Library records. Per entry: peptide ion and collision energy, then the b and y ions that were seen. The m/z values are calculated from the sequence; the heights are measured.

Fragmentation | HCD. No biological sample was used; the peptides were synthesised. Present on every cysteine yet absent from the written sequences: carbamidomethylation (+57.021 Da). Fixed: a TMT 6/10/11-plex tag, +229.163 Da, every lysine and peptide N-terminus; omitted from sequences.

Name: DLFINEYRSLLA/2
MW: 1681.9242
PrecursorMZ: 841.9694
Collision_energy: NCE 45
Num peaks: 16
203.139 80 y2
345.197 999 b1
458.281 490 b2
559.356 50 y5
605.350 609 b3
640.845 40 b8 2+
718.434 190 b4
722.420 150 y6
832.477 150 b5
851.462 20 y7
961.519 120 b6
965.505 30 y8
1078.589 30 y9
1124.583 20 b7
1225.658 20 y10
1338.742 60 y11

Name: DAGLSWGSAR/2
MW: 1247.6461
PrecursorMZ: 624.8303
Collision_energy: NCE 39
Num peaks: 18
175.119 749 y1
246.156 80 y2
333.188 40 y3
345.197 889 b1
390.210 120 y4
416.234 190 b2
473.256 330 b3
576.289 110 y5
586.340 440 b4
663.321 150 y6
673.372 569 b5
776.405 40 y7
833.426 160 y8
859.451 80 b6
904.464 999 y9
916.473 140 b7
1003.505 110 b8
1074.542 110 b9

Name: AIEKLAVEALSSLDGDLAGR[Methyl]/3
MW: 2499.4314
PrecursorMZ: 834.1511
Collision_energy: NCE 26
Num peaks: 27
189.135 70 y1
246.156 70 y2
301.207 170 b1
414.291 90 b2
430.277 490 y4
450.800 90 b4 2+
507.342 160 b5 2+
542.860 440 b6 2+
545.304 70 y5
592.394 609 b7 2+
602.326 849 y6
656.916 669 b8 2+
692.434 739 b9 2+
717.353 819 y7
748.976 999 b10 2+
792.492 569 b11 2+
830.437 360 y8
836.008 310 b12 2+
892.550 300 b13 2+
917.469 350 y9
950.064 440 b14 2+
979.560 130 y17 2+
1004.501 599 y10
1036.088 100 b16 2+
1117.585 130 y11
1188.622 160 y12
1317.664 120 y13